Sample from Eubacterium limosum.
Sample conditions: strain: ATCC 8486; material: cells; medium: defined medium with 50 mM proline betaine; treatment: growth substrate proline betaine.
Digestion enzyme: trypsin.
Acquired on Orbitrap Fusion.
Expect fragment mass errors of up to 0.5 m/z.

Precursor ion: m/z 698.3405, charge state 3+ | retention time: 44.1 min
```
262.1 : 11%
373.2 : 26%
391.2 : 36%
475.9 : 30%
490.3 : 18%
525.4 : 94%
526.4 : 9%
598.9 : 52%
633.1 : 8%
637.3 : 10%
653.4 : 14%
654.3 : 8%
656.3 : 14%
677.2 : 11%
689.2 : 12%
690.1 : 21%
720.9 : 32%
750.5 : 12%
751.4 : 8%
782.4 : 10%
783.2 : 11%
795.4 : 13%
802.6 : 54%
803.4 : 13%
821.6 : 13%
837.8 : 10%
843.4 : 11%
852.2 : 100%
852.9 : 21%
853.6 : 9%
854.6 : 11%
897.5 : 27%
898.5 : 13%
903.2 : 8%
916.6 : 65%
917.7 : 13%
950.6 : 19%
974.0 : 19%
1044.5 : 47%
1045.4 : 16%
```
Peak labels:
262.1 y2
391.2 y3
490.3 y4
653.4 y5
782.4 y6
897.5 y7
1044.5 y8
750.5 b7
821.6 b8
950.6 b9
475.9 b9++
525.4 b10++
598.9 b11++
656.3 b12++
720.9 b13++
802.6 b14++
852.2 b15++
916.6 b16++
974.0 b17++
373.2 y3-H2O
637.3 b6 or y10++
654.3 y5 isotope
751.4 b7 isotope
898.5 y7 isotope
1045.4 y8 isotope
Sequence: HSIGEIIAEVFDEYVEDK
Match confidence: very high, 99%
Modifications: none | Monoisotopic mass: 2092.0001 Da | Precursor mass error: -0.2 ppm | Explained intensity: 80% | Bond coverage: 11 of 17 | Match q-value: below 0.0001 | Protein match: Lysine--tRNA ligase (lysS, A0AAC9QSX8) | Protein's organism: Eubacterium limosum | Precursor neutral mass: 2092.000 Da